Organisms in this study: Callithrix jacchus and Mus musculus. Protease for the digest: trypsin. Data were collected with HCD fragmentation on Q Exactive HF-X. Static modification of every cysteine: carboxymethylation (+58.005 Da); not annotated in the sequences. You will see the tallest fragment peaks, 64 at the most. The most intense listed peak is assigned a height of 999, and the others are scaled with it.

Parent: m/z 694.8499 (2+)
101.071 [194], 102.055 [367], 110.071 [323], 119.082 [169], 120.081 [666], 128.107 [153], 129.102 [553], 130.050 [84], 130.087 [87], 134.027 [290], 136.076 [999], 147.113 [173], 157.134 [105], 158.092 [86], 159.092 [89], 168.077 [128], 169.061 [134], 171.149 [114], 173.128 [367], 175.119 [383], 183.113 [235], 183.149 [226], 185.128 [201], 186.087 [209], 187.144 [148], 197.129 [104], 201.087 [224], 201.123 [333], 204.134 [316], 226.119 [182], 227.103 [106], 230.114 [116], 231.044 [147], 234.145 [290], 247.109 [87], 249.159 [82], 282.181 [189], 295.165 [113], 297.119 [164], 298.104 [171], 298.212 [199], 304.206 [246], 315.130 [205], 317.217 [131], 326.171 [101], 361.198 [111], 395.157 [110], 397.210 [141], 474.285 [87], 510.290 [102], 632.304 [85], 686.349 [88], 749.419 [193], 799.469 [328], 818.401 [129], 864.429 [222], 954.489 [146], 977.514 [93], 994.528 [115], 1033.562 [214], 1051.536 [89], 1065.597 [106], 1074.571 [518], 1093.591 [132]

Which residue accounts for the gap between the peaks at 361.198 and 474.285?
A difference of 113.087 is observed; it matches leucine or isoleucine (L/I), residue mass 113.084.

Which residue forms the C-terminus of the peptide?
Arginine, symbol R.

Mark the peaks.
y1: 175.119
y2: 361.198
y3: 474.285
y5: 749.419
y6: 864.429
y7: 977.514
y8: 1074.571
b2: 186.087
b3: 315.130
b2-H2O: 168.077
b2-NH3: 169.061
b3-H2O: 297.119
b3-NH3: 298.104
b4-NH3: 395.157
a1: 101.071
a2: 158.092
internal PLD: 326.171
internal GEPL: 397.210
imm(E): 102.055
imm(F): 120.081
imm(W): 159.092

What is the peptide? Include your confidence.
{"QGEPLDQFLWR": "99%"}

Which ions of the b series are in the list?
b2 and b3.

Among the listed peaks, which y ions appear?
y1, y2, y3, y5, y6, y7 and y8.